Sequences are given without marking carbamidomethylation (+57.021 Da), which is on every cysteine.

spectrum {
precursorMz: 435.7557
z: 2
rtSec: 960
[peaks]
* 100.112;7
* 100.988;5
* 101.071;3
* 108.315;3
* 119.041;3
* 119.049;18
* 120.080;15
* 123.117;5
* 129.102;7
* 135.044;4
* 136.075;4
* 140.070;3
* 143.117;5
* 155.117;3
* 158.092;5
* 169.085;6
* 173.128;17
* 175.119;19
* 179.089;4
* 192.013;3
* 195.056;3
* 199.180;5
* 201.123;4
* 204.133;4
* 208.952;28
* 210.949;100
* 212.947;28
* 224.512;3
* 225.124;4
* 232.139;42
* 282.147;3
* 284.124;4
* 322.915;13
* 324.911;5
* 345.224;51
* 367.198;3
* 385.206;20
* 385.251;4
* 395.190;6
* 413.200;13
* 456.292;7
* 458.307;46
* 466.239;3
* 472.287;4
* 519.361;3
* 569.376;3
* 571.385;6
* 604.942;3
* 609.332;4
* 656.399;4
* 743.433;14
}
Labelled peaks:
mz,ion
175.119,y1
232.139,y2
345.224,y3
458.307,y4
571.385,y5
413.200,b4
158.092,y1-NH3
395.190,b4-H2O
385.206,a4
101.071,immonium Q
Putative IDs:
1. (pyro)-QTSLLLGR (confidence 99%)
Formula: C38H67N11O12
Calculated mass: 869.4971 Da
Precursor mass error: -0.3 ppm
Backbone bonds with an ion: 5 of 7
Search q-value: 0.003

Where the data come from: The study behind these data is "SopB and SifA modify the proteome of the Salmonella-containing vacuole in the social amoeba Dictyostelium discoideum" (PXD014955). The study's record names Dictyostelium discoideum and Salmonella enterica subsp. enterica serovar Typhimurium str. 14028S. The sample: fraction: gel slice 4. Proteins were cut into peptides with trypsin. Fragmentation was carried out by HCD, with Q Exactive as the instrument.